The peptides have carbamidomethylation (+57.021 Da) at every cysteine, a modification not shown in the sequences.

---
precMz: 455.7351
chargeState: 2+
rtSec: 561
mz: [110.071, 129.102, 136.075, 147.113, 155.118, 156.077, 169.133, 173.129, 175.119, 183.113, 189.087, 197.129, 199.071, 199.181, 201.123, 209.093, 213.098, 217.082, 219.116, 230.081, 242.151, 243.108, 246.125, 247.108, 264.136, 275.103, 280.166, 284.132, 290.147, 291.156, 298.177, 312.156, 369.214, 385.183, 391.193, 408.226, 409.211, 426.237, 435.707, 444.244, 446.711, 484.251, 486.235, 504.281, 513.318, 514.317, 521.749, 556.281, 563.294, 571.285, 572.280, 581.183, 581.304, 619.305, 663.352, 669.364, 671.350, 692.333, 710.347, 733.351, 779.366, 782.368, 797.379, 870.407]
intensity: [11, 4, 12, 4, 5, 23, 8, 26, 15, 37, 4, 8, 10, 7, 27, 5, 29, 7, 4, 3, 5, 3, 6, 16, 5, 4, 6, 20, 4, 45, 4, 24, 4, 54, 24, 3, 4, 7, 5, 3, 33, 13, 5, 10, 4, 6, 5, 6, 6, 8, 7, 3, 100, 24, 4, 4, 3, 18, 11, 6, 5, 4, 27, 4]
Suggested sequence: LSEPVTAGH (0.99)
Chemical formula: C39H63N11O14 | Calculated mass: 909.4556 Da | Error: +0.1 ppm | Matched intensity: 66% | Neutral mass: 909.456 Da | Cleavage: one end was not made by the enzyme | Order not fixed by the main ion series: none
Assignments:
- immonium H, 110.071
- y1, 156.077
- int(PV-CO), 169.133
- a2, 173.129
- b2-H2O, 183.113
- int(SE-CO), 189.087
- int(PV), 197.129
- int(SE-H2O), 199.071
- b2, 201.123
- y2, 213.098
- int(SE), 217.082
- int(PVT-H2O), 280.166
- y3, 284.132
- y6++, 291.156
- int(PVT), 298.177
- b3-H2O, 312.156
- int(PVTA), 369.214
- y4, 385.183
- b4-H2O, 409.211
- int(PVTAG), 426.237
- y5, 484.251
- y6-H2O, 563.294
- y6, 581.304
- y7-H2O, 692.333
- y7, 710.347
- y8-H2O, 779.366
- y8, 797.379

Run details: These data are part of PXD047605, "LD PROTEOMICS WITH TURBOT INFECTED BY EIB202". The sample derives from Scophthalmus maximus. Recorded for this sample: material: liver lipid droplets; time: 48 hours post-injection; treatment: PBS injection (control). The proteins were cleaved with trypsin. Precursors were fragmented using HCD; instrument: Q Exactive HF.